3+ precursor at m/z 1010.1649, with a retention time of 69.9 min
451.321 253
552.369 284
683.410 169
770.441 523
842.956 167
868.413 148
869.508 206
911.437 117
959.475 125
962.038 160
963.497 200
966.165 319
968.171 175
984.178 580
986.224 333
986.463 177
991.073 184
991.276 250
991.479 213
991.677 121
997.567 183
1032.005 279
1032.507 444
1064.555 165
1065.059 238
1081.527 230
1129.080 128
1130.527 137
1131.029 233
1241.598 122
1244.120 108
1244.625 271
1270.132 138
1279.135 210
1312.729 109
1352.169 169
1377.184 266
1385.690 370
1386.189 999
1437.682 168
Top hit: [+304.2071]-AS[+79.9663]TEEVSQERSENSIQVSMTK[+304.2071] - 0.30; else [+304.2071]-ASTEEVS[+79.9663]QERSENSIQVSMTK[+304.2071] - 0.20; else [+304.2071]-AST[+79.9663]EEVSQERSENSIQVSMTK[+304.2071] - 0.20; else [+304.2071]-ASTEEVSQERSENS[+79.9663]IQVSMTK[+304.2071] - 0.10; else something else - 0.20
The doubt is over which residue is modified.
Taxon: Plasmodium falciparum
Precursor neutral mass: 3027.473 Da
Assignments for the first candidate: 451.321 is y1, 552.369 is y2, 683.410 is y3, 770.441 is y4, 869.508 is y5, 997.567 is y6

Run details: Derived from Plasmodium falciparum 3D7. Sample details: strain: 3D7; material: schizonts; treatment: compound 2 for 2 h then washout for 15 min; extract: phosphopeptides (SMOAC TiO2 and Fe-NTA), high pH reversed-phase fraction; tmt mix: PKG-GFP control, pkg T695A and pkg T695E lines (rapamycin treated), 3 biological x 2 technical replicates; fraction: 4. The peptides come from proteins digested with trypsin. Peptides were fragmented with CID and the spectra were recorded on Orbitrap Eclipse.